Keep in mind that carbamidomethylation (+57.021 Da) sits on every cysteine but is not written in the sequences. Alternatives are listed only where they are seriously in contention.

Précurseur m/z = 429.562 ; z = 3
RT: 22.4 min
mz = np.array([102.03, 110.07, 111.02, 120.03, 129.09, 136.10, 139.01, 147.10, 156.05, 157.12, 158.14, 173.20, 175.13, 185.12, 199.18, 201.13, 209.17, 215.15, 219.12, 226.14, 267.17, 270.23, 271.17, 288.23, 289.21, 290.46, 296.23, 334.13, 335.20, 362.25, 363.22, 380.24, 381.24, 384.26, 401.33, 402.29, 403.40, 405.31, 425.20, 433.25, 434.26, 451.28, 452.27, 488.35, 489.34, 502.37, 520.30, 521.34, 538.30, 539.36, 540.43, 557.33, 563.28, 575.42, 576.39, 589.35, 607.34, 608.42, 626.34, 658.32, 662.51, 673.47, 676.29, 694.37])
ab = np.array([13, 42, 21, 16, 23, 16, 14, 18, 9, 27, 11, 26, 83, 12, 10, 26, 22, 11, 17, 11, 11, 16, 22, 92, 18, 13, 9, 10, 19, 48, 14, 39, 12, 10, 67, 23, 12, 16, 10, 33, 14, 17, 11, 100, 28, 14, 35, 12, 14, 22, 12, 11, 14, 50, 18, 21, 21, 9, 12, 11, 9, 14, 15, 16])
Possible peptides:
#1 ELHASSSSSLLR (0.99)
Modifications: none
Molecular formula: C53H91N17O20
Intensity explained: 61%
Bonds covered: 9 of 11
Protein: NADPH--hemoprotein reductase (TGME49_219630, S8G8K4)
Taxon: Toxoplasma gondii
Order not fixed by the main ion series: E1-H3
Assignments: immonium H (110.07), y1-H2O (157.12), y1 (175.13), a2 (215.15), b4++ or b2-NH3 (226.14), y2-NH3 (271.17), y2 (288.23), b3-H2O (362.25), b3-H2O M+1 (363.22), b3 (380.24), b3 M+1 (381.24), y3-NH3 (384.26), y3 (401.33), y3 M+1 (402.29), b4-H2O (433.25), b4 (451.28), y4 (488.35), y4 M+1 (489.34), b5-H2O (520.30), b5-H2O M+1 (521.34), b5 (538.30), y5 (575.42), y5 M+1 (576.39), b6-H2O (607.34), b6-H2O M+1 (608.42), y6 (662.51), b7-H2O (694.37)

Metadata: The sample was prepared from Toxoplasma gondii. The digestion used trypsin. Spectrometer: Orbitrap Eclipse. Fragment m/z values are accurate only to about 0.5.